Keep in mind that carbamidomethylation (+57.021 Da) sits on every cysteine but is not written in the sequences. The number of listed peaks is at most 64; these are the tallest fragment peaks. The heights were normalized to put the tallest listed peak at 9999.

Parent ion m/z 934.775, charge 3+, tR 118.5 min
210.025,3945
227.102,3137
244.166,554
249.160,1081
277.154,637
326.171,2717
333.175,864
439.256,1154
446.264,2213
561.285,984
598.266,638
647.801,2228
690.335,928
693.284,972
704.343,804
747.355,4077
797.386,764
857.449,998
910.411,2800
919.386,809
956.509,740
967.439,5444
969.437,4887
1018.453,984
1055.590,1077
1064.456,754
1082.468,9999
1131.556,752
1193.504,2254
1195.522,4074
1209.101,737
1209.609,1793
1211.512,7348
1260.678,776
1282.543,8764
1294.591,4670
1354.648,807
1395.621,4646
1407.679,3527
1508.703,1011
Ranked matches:
#1 YIKDNYGDPEVIIAEN(+0.98)GYGEDLGEK (near certain)
PTMs: deamidation on N16
Calculated mass: 2801.2920 Da
Explained intensity: 85%
Annotation:
* 1082.468 = y10
* 1282.543 = y12
* 1211.512 = y11
* 967.439 = y9
* 969.437 = b8
* 1294.591 = b11
* 1395.621 = y13
* 747.355 = y7
* 1195.522 = b10
* 1407.679 = b12
* 227.102 = internal-PE
* 910.411 = y8
* 326.171 = internal-PEV
* 1193.504 = y11-H2O
* 647.801 = b11²⁺
* 446.264 = y4
* 439.256 = internal-PEVI
* 249.160 = a2
* 1508.703 = y14
* 561.285 = y5
* 690.335 = y6
* 333.175 = y3
* 704.343 = b12²⁺
* 797.386 = b6
* 1064.456 = y10-H2O
* 598.266 = b10²⁺
* 277.154 = b2

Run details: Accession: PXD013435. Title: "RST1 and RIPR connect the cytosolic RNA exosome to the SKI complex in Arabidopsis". The sample comes from Arabidopsis thaliana. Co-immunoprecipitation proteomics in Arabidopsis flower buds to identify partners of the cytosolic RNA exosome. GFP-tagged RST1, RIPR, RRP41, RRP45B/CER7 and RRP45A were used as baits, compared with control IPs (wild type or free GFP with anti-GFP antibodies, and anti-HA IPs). Sample conditions: strain: Col-0; material: flower buds. Protein cleavage by trypsin. Mass spectrometer: Q Exactive.